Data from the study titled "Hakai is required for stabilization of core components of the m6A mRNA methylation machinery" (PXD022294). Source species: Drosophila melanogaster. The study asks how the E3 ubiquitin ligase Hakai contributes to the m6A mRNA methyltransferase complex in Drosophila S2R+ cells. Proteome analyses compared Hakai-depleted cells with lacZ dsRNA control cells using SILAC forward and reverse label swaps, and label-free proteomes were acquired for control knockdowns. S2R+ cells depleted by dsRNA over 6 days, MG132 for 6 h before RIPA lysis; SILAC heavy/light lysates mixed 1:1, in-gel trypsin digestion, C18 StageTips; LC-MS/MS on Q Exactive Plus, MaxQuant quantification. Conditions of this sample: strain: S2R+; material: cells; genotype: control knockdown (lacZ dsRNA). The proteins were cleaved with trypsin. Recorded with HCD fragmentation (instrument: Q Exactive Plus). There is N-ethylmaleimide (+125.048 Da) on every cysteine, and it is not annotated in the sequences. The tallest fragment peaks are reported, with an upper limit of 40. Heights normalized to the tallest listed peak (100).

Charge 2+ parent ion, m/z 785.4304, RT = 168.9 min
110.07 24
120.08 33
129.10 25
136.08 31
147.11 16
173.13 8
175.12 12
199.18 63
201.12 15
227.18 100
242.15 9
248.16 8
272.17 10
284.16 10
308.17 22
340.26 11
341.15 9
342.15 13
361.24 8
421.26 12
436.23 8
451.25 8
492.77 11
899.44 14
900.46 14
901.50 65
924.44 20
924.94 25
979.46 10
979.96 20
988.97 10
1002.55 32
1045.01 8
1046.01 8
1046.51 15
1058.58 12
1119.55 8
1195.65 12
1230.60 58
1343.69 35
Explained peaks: y1 147.11, y2 248.16, y3 361.24, y8 901.50, y8 2+ 451.25, y9 1002.55, y10 1230.60, y11 1343.69, b2 227.18, b3 340.26, y1-H2O 129.10, y9-H2O 2+ 492.77, a2 199.18, int(SI-CO) 173.13, int(SI) 201.12, int(PDQ) 341.15, int(IC) 342.15
Proposed peptide: ILICTPDQSIITK
Confidence: almost certain, 99%
Molecular formula: C70H120N16O22S
Calculated mass: 1568.8484 Da
Mass error: -1.4 ppm
Bond coverage: 7 of 12
Protein: Exocyst complex component 4 (Sec8, Q9VNH6)
Residues: 490-502
Taxon: Drosophila melanogaster
Measured neutral mass: 1568.846 Da